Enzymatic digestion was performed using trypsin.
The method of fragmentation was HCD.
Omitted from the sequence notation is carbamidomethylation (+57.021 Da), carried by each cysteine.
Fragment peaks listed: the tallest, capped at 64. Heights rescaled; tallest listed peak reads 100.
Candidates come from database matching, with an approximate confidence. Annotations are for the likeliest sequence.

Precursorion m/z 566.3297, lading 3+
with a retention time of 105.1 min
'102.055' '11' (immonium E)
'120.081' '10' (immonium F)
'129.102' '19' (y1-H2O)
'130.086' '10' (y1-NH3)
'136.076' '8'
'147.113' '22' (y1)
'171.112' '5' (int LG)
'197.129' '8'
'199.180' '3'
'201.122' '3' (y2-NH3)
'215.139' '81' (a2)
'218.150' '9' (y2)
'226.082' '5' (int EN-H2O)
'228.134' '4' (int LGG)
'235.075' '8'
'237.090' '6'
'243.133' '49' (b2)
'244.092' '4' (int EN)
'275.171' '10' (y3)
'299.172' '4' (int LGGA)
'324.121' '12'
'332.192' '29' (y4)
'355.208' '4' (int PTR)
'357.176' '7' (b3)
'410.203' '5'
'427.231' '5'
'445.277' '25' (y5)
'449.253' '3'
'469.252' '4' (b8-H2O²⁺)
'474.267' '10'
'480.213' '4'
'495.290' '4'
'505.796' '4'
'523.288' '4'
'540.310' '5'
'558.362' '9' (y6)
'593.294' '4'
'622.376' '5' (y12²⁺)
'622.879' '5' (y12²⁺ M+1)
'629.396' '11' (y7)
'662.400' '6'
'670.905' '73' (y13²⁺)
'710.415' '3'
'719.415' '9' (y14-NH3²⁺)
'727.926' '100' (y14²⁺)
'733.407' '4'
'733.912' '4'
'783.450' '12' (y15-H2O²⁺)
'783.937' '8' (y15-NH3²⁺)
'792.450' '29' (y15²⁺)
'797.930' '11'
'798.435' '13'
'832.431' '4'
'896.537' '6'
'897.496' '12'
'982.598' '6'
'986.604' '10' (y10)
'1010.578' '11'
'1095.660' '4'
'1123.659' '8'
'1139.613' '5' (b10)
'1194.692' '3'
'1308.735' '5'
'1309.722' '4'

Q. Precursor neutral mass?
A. 1695.967 Da [(m/z − 1.00728) × 3].

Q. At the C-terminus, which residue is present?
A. K, lysine.

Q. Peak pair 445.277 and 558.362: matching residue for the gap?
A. Observed 113.085, residue mass 113.084, matched to leucine or isoleucine (L/I).

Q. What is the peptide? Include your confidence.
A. {"LENPTRPFLAILGGAK": "99%"}

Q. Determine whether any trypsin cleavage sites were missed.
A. Zero.

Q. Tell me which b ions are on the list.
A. b2, b3 and b10.

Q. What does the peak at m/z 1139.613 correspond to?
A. That's b10 at m/z 1139.613, in other words the first 10 residues (LENPTRPFLA), charge 1+.

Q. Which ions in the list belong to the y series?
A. y1, y2, y3, y4, y5, y6, y7, y10, y12, y13, y14 and y15.